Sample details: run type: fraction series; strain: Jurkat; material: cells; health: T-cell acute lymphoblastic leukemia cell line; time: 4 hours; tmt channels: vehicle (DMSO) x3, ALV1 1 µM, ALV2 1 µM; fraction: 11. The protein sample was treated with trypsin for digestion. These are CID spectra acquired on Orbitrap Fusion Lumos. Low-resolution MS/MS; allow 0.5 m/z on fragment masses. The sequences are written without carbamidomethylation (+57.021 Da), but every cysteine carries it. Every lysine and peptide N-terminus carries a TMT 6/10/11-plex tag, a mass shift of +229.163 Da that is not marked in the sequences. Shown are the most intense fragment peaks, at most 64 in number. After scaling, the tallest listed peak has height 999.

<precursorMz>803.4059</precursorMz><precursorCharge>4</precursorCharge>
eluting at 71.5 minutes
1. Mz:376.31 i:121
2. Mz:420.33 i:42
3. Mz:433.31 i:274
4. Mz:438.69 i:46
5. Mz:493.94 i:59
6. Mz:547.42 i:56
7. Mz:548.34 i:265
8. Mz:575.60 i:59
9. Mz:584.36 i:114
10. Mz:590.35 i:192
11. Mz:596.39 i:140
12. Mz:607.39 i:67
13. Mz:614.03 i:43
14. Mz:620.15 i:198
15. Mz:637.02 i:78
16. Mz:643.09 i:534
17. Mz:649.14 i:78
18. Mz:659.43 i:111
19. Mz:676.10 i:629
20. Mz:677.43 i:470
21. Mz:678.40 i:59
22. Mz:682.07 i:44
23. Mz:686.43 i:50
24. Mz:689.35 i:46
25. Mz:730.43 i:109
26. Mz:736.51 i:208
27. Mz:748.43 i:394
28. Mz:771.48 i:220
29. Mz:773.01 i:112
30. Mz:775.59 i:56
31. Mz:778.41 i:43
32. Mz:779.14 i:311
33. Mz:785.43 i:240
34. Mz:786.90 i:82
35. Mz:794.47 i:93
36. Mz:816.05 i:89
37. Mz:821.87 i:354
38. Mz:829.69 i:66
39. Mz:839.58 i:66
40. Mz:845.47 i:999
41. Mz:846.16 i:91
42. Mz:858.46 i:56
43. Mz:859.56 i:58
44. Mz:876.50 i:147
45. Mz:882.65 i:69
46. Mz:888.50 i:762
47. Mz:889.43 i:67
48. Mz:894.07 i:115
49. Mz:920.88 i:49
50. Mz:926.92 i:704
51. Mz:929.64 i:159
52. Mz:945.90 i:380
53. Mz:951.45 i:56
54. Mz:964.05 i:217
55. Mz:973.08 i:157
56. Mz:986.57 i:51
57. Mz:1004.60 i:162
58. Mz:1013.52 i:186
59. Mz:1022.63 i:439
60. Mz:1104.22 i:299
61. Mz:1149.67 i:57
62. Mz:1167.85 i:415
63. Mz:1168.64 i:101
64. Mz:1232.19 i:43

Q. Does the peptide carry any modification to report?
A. Negative.

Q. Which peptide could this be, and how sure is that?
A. QHGHPQWLSAGQTEASVYQQAEDGK
Conf.: high, 98%

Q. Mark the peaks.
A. 376.31 y1 | 433.31 y2 | 438.69 y6++ | 548.34 y3 | 584.36 y8++ | 596.39 b14+++ | 607.39 b8++ | 620.15 b15+++ | 659.43 y4-H2O | 677.43 y4 | 678.40 y4 isotope | 686.43 b10++ | 689.35 b4 | 730.43 y5-H2O | 736.51 b18+++ | 748.43 y5 | 779.14 b12++ | 821.87 b20+++ | 829.69 b13++ | 845.47 b21+++ | 858.46 y6-H2O | 859.56 y6-NH3 | 876.50 y6 | 888.50 b22+++ | 894.07 b14++ | 926.92 b23+++ | 929.64 b15++ | 964.05 b16-H2O++ | 973.08 b16++ | 986.57 y7-H2O | 1004.60 y7 | 1013.52 b17-H2O++ | 1022.63 b17++ | 1104.22 b18++ | 1167.85 b19++ or y8 | 1232.19 b20++

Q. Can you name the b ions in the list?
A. b4, b8, b10, b12, b13, b14, b15, b16, b17, b18, b20, b21, b22 and b23.